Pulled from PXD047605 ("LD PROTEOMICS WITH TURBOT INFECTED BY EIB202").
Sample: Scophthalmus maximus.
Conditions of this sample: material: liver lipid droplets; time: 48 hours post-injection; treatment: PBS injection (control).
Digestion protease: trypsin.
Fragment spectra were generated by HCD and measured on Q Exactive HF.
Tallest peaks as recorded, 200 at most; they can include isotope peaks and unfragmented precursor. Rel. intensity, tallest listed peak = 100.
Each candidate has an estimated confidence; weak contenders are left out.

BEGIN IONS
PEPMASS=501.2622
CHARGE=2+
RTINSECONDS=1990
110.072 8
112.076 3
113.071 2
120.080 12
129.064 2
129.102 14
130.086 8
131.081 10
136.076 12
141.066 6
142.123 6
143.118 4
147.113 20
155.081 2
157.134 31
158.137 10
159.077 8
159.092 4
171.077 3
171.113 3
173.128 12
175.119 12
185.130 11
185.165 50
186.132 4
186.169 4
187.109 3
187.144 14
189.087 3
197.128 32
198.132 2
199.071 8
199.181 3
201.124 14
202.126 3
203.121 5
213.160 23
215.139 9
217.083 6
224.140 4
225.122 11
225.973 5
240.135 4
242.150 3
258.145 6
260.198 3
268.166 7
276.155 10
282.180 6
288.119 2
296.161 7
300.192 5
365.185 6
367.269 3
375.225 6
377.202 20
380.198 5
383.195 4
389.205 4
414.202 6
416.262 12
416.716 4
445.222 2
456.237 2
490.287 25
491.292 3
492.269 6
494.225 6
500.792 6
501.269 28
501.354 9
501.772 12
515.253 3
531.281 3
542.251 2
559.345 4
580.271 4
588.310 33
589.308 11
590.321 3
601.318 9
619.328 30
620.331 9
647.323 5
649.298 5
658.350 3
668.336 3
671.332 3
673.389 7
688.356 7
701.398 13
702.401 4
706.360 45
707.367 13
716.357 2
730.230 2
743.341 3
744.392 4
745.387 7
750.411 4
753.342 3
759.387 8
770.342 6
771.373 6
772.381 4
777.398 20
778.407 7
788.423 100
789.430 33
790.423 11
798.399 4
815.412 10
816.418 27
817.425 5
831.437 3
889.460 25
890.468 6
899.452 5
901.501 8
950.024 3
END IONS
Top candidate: (-17.03)-QLASELTEK
Confidence in the match: 0.99
Alternative assignments: none in contention
Mods: cyclisation to pyroglutamate on the N-terminus; Calculated mass: 1000.5077 Da; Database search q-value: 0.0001; Observed mass: 1000.510 Da; Order not shown by the fragments: Q1-L2
Ion assignments: 129.102: y1-18 | 130.086: y1-17 | 147.113: y1 | 197.128: a2 | 198.132: a2 13C | 225.122: b2 | 258.145: y2-18 | 268.166: a3 | 276.155: y2 | 288.119: int ASE | 296.161: b3 | 365.185: b4-18 | 377.202: y3 | 380.198: y7-18^2 | 383.195: b4 | 389.205: y7^2 | 490.287: y4 | 491.292: y4 13C | 494.225: b5-18 | 601.318: y5-18 | 619.328: y5 | 620.331: y5 13C | 688.356: y6-18 | 706.360: y6 | 707.367: y6 13C | 759.387: y7-18 | 777.398: y7 | 778.407: y7 13C
Further peaks fit a co-eluting peptide: VLSIGDGIAR (2+, m/z 500.79): 175.119: y1 | 213.160: b2 | 300.192: b3 | 416.262: y4 | 588.310: y6 | 701.398: y7 | 788.423: y8